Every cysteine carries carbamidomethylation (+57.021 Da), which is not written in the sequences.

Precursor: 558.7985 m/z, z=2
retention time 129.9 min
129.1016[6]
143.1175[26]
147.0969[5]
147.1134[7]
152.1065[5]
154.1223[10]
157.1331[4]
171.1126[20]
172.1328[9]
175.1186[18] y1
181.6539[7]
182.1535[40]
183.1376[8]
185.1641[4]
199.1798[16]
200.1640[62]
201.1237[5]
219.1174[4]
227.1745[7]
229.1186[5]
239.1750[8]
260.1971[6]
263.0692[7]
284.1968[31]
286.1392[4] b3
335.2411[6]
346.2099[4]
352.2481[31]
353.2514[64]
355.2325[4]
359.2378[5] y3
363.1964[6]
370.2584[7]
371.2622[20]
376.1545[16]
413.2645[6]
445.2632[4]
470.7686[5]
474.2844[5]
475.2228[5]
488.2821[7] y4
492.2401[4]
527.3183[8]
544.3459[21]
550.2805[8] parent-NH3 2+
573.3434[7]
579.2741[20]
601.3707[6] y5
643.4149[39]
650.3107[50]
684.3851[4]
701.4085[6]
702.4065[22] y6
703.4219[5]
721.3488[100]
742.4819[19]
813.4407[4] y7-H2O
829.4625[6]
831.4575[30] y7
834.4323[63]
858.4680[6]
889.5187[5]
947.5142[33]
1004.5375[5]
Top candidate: DGIETIEAIR
Certainty: 0.90
Alternatives: none
Elemental formula: C47H81N13O18 | Theoretical neutral mass: 1115.5823 Da | Error: +0.2 ppm | Matched intensity: 10% | Cleavages seen: 6 of 9 | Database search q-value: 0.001 | Protein's organism: Mycobacterium tuberculosis

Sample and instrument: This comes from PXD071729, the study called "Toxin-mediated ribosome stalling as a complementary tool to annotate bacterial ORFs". The biological source of the sample is Mycobacterium tuberculosis H37Rv. Proteins were digested with trypsin. The peptides were measured on Orbitrap Eclipse.